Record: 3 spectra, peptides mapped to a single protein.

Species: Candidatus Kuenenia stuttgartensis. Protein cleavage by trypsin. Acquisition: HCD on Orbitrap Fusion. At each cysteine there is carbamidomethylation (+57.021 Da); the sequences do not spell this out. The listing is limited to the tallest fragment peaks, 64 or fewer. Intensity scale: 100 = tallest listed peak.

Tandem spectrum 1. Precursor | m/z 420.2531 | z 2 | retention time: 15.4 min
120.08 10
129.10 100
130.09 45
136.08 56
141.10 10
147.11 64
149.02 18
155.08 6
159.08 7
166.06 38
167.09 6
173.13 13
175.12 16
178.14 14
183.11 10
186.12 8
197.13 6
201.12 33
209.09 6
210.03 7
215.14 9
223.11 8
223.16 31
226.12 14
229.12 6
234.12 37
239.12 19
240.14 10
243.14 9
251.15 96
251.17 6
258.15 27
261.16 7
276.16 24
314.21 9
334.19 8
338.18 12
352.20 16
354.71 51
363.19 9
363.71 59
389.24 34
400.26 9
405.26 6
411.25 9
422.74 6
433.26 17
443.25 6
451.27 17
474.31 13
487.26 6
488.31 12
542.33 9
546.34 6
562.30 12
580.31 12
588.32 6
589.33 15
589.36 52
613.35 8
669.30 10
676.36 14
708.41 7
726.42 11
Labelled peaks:
y1 147.11
y2 276.16
y3 389.24
y4 488.31
y5 589.36
y6 726.42
y6^2 363.71
b2 251.15
b3 352.20
b4 451.27
y1-H2O 129.10
y1-NH3 130.09
y2-H2O 258.15
y6-H2O 708.41
y6-H2O^2 354.71
b3-H2O 334.19
b4-H2O 433.26
b5-H2O 546.34
a2 223.16
precursor-H2O^2 411.25
internal TV-CO 173.13
internal TV-H2O 183.11
internal TV 201.12
internal LE-CO 215.14
internal HT 239.12
internal LE 243.14
internal TVL 314.21
internal HTV 338.18
internal TVLE 443.25
Leading candidate: LHTVLEK
Confidence: confident

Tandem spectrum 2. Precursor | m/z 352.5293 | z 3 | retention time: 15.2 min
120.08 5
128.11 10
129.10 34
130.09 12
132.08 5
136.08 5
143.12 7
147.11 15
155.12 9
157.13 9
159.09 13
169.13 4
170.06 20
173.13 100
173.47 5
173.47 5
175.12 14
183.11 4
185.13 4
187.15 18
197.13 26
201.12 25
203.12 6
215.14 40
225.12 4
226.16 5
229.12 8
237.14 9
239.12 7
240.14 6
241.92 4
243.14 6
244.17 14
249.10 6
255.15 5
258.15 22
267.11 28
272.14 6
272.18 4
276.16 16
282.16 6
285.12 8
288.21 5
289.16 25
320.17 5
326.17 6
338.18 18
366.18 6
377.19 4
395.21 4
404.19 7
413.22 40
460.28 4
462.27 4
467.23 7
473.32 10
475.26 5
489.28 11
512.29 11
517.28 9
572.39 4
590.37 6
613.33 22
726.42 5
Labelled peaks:
y1 147.11
y2 276.16
y3 413.22
y4 512.29
y5 613.33
y6 726.42
b2 201.12
y1-H2O 129.10
y1-NH3 130.09
y2-H2O 258.15
y3-H2O 395.21
b2-H2O 183.11
a2 173.13
internal TVH-H2O 320.17
internal TVH 338.18
internal VHE 366.18
internal TVHE 467.23
Leading candidate: TVELTVHEK
Confidence: confident

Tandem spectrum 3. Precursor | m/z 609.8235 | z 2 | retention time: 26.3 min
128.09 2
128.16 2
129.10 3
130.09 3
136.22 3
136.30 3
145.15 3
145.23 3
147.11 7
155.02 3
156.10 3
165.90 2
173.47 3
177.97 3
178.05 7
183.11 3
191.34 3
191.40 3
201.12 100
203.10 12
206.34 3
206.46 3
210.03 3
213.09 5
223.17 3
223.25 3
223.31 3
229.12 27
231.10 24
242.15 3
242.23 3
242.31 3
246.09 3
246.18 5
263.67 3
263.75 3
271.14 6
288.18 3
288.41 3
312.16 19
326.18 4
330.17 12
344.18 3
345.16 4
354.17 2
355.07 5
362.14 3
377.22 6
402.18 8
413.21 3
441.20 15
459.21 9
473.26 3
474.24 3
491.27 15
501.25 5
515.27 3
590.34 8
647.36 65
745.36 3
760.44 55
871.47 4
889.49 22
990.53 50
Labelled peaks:
y1 147.11
y2 246.18
y3 377.22
y4 491.27
y5 590.34
y6 647.36
y7 760.44
y8 889.49
y9 990.53
b2 229.12
b3 330.17
b4 459.21
y1-H2O 129.10
y1-NH3 130.09
y4-H2O 473.26
y4-NH3 474.24
y8-H2O 871.47
b3-H2O 312.16
b4-H2O 441.20
a2 201.12
internal TE-CO 203.10
internal TE-H2O 213.09
internal TE 231.10
internal NM 246.09
internal GVN 271.14
internal ITE 344.18
internal VNM 345.16
internal GVNM 402.18
Leading candidate: DITEIGVNMVK
Confidence: confident

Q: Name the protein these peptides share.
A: ATP-dependent protease ATPase subunit HslU (hslU, Q1PX11, Kuenenia stuttgartiensis).

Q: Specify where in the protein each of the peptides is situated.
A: DITEIGVNMVK (104-114), TVELTVHEK (180-188), LHTVLEK (402-408).

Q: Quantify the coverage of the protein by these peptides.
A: The sequence coverage is 27 of 451 residues, equal to 6%.